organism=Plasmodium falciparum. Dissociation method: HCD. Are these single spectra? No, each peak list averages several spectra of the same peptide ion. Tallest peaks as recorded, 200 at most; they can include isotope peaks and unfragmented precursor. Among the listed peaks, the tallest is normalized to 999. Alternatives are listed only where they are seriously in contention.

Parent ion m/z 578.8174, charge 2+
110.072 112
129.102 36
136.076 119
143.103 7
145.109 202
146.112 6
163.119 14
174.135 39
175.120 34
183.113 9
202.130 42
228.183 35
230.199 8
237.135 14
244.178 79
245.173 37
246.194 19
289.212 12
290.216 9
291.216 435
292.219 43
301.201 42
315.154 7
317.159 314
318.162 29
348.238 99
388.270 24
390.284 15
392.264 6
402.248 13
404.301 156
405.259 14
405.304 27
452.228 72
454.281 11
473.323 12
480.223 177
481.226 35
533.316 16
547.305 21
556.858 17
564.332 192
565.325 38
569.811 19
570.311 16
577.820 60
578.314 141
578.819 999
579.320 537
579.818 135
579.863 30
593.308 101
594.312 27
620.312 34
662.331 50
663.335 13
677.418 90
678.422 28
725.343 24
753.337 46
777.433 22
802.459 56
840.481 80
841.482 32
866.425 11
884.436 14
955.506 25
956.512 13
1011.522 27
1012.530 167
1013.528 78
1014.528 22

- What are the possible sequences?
  1. (+144.10)-GDYLC(+57.02)LK(+144.10) | 99%

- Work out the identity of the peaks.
  136.076,Imm-Y
145.109,tag ion
146.112,tag ion 13C
174.135,a1
202.130,b1
291.216,y1
292.219,y1 13C
317.159,b2
318.162,b2 13C
404.301,y2
405.304,y2 13C
452.228,a3
480.223,b3
481.226,b3 13C
547.305,y3-17
564.332,y3
569.811,prec-18(2+)
570.311,prec-18(2+) 13C
578.819,prec(2+)
579.320,prec(2+) 13C
579.818,prec(2+) 13C2
593.308,b4
594.312,b4 13C
677.418,y4
678.422,y4 13C
725.343,a5
753.337,b5
840.481,y5
841.482,y5 13C
866.425,b6
955.506,y6
956.512,y6 13C

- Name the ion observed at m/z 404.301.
  For m/z 404.301, the assignment is y2: the last 2 residues (LK), charge 1+.

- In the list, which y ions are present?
  y1, y2, y3, y4, y5 and y6.